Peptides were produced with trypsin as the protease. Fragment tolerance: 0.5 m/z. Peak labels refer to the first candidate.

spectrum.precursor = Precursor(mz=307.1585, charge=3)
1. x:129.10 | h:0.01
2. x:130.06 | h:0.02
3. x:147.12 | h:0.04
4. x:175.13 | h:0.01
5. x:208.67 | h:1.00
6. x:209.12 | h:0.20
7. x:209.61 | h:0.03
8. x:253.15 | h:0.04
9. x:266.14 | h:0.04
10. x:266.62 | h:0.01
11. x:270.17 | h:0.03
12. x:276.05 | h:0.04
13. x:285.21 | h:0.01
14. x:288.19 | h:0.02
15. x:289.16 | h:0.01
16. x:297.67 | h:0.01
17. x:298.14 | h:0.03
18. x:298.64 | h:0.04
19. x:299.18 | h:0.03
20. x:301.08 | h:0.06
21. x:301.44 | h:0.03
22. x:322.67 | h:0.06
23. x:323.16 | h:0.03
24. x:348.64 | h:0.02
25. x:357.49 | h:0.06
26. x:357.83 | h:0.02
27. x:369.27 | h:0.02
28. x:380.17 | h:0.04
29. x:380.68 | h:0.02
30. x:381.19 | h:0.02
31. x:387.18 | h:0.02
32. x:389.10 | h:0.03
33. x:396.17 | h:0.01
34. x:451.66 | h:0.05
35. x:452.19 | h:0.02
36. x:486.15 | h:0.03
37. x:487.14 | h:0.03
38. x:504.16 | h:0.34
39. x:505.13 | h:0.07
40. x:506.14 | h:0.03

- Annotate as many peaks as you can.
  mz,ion
147.12,y1 +K
208.67,y3^2 +RL
266.14,y4^2 +D
276.05,b2 +DC(cam)
389.10,b3 +I
504.16,b4 +D
387.18,b6^2 +RL
505.13,b4 13C

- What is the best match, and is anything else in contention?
  DC(cam)IDRLK
Estimated confidence: 90%

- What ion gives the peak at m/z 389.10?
  Ion b3 is the peak at m/z 389.10: the first 3 residues (DCI), charge 1+.

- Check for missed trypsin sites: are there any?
  1 (after R5).

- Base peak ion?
  The m/z 208.67 peak is y3^2, meaning the last 3 residues (RLK), charge 2+.